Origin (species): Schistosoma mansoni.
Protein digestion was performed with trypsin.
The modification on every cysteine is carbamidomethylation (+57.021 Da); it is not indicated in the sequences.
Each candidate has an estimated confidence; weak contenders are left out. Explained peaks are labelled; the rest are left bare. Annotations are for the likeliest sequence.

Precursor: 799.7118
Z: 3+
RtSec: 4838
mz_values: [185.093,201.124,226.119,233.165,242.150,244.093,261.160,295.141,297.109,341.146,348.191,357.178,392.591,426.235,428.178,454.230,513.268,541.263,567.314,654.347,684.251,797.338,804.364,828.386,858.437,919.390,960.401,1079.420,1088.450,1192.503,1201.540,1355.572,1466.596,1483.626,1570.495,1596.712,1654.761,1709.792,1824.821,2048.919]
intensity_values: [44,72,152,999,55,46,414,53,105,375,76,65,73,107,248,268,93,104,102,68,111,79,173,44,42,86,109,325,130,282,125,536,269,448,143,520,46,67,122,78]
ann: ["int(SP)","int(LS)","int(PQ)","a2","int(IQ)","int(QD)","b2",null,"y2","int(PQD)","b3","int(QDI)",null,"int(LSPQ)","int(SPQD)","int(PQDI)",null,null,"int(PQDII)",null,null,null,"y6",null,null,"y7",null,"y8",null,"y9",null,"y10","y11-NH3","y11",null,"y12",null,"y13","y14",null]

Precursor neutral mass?
In daltons, 2396.114, from (m/z − 1.00728) × 3.

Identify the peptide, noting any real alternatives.
FLSPQDIIQYLCDRHDVYD
Confidence in the match: 99%

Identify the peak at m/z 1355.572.
The peak at m/z 1355.572 belongs to y10, i.e. the last 10 residues (YLCDRHDVYD), charge 1+.